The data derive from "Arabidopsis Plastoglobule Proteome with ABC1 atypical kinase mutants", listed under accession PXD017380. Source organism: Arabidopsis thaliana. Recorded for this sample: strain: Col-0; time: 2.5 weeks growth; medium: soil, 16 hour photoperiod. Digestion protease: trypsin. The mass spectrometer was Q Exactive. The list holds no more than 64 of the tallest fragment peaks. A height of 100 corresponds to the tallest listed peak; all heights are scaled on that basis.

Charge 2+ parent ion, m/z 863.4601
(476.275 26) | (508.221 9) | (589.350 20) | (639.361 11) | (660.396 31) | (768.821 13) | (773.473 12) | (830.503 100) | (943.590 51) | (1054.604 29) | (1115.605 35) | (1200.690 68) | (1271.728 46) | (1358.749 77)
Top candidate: FGYSAEQLGLALSLEK (0.99)
Molecular formula: C79H124N18O25
Monoisotopic mass: 1724.8985 Da
Error: +4.1 ppm
Intensity explained: 89%
Backbone bonds with an ion: 9 of 15
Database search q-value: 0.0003
Measured neutral mass: 1724.906 Da
Assigned peaks: 476.275 = y4; 589.350 = y5; 660.396 = y6; 773.473 = y7; 830.503 = y8; 943.590 = y9; 1200.690 = y11; 1271.728 = y12; 1358.749 = y13; 1054.604 = y10-NH3; 508.221 = b5-H2O